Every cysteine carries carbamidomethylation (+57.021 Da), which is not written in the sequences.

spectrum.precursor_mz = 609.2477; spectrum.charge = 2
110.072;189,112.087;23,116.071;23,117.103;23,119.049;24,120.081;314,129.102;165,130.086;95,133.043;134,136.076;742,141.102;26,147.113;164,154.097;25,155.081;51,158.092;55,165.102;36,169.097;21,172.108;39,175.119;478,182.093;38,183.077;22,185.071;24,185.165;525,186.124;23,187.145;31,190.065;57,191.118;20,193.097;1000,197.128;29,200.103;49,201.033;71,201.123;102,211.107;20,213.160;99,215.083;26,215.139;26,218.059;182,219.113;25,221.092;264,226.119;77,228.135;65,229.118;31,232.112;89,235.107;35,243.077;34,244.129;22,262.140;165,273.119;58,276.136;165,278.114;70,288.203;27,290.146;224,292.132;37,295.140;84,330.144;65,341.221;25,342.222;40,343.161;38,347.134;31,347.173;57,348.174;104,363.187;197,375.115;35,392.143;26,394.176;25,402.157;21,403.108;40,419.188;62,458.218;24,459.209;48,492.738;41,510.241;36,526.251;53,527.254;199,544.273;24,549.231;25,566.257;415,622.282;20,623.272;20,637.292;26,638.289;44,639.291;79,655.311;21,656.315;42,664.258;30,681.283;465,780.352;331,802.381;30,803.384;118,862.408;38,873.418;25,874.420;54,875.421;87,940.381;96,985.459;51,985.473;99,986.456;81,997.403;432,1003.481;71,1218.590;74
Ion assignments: 175.119 (y1), 290.146 (y2), 419.188 (y3), 566.257 (y4), 681.283 (y5), 780.352 (y6), 940.381 (y7), 997.403 (y8), 221.092 (b2), 278.114 (b3), 158.092 (y1-NH3), 273.119 (y2-NH3), 402.157 (y3-NH3), 549.231 (y4-NH3), 664.258 (y5-NH3), 193.097 (a2), 190.065 (internal-GC-CO), 218.059 (internal-GC), 392.143 (internal-DFE), 112.087 (imm(R-NH3)), 120.081 (imm(F)), 133.043 (imm(C(cam))), 136.076 (imm(Y))
Assignment: GYGCVDFEDR
Confidence: firm
Alternatives: n/a
Theoretical neutral mass: 1216.4819 Da
Error: -0.9 ppm
Matched intensity: 53%
Bonds covered: 8 of 9
Order taken from the database: G1-Y2

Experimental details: The study's record names Spodoptera frugiperda and Trichoplusia ni. Sample details: strain: Sf21; material: cells; extract: tryptic peptides, high pH reversed-phase prefractionated; method: MaxQuant Andromeda peak list, HCD FTMS. Cleaved with trypsin. Peaks come from MaxQuant's processed lists, in which most multiply charged fragments are given as 1+.